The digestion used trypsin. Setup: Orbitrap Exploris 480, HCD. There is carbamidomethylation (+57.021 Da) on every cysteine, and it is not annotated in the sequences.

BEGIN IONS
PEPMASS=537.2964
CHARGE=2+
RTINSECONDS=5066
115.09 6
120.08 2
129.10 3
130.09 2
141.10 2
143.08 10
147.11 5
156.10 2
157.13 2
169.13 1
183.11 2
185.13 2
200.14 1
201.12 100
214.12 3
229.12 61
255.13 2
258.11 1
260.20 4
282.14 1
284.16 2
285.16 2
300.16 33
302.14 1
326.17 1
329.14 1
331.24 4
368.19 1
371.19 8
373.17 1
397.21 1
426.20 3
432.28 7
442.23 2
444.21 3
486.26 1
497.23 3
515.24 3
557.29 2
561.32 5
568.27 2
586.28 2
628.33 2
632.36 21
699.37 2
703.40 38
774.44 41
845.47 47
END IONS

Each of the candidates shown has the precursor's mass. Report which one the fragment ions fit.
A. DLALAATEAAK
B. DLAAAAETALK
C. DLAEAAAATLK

Option B. Matching the b and y ions to the spectrum gives 5 for A, 13 for B and 7 for C.

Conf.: near certain
Assignments: 201.12 [a2], 229.12 [b2], 845.47 [y9], 774.44 [y8], 703.40 [y7], 300.16 [b3], 632.36 [y6], 143.08 [internal AA], 371.19 [b4], 432.28 [y4], 115.09 [internal AA-CO], 561.32 [y5], 147.11 [y1], 331.24 [y3], 260.20 [y2], 214.12 [internal AAA], 129.10 [y1-H2O], 185.13 [internal LA], 442.23 [b5], 157.13 [internal LA-CO], 130.09 [y1-NH3], 285.16 [internal AAAA], 282.14 [b3-H2O], 302.14 [internal AET], 373.17 [internal AAET]